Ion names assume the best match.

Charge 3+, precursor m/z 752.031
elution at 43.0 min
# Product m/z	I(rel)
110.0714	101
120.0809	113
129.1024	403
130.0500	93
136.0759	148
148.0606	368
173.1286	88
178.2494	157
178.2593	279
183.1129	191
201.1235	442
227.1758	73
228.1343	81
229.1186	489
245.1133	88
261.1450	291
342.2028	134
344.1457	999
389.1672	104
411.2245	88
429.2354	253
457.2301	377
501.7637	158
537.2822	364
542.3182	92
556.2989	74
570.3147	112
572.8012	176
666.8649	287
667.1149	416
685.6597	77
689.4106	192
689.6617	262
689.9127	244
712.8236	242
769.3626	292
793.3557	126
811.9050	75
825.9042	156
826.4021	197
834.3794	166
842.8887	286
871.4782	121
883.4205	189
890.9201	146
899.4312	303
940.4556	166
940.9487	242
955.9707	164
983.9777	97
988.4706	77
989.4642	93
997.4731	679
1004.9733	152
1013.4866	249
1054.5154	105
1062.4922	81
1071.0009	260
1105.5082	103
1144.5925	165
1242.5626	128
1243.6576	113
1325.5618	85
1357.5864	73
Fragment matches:
- y1 +E, 148.0606
- y2 +L, 261.1450
- y9, 1105.5082
- y10 +H, 1242.5626
- y11 +D, 1357.5864
- y13^2+ +DL, 793.3557
- y14^2+ +V, 842.8887
- y15^2+ +L, 899.4312
- y16^2+ +L, 955.9707
- y17^2+ +D, 1013.4866
- y18^2+ +D, 1071.0009
- b2 +LD, 229.1186
- b3 +D, 344.1457
- b4 +L, 457.2301
- b5 +L, 570.3147
- b16^2+, 940.4556
- b17^2+ +N, 997.4731
- y1-H2O, 130.0500
- y14-NH3^2+, 834.3794
- y15-NH3^2+, 890.9201
- y17-NH3^2+, 1004.9733
- y18-NH3^2+, 1062.4922
- b17-H2O^2+, 988.4706
- a2, 201.1235
- a4, 429.2354
- a5, 542.3182
- internal LL, 227.1758
- internal NL, 228.1343
- internal DLL, 342.2028
- immonium H, 110.0714
- b16^2+ 13C, 940.9487
ID: LDDLLVDLDHQRQSAC[Carbamidomethyl]NLE
Est. probability: 0.99
Modifications: carbamidomethylation on C16 | Molecular formula: C93H152N28O35S | Bonds covered: 12 of 18 | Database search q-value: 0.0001 | Source protein: Myosin-9 (MYH9, P35579) | Position in protein: 1422-1440 | Species: Homo sapiens | Observed mass: 2253.071 Da | Residues whose order the peaks leave open: D7-L8, Q11-C16

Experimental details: Origin (species): Homo sapiens. Enzymatic digestion was performed using Glu-C. The measurements used Orbitrap Fusion Lumos as the mass spectrometer and HCD for fragmentation.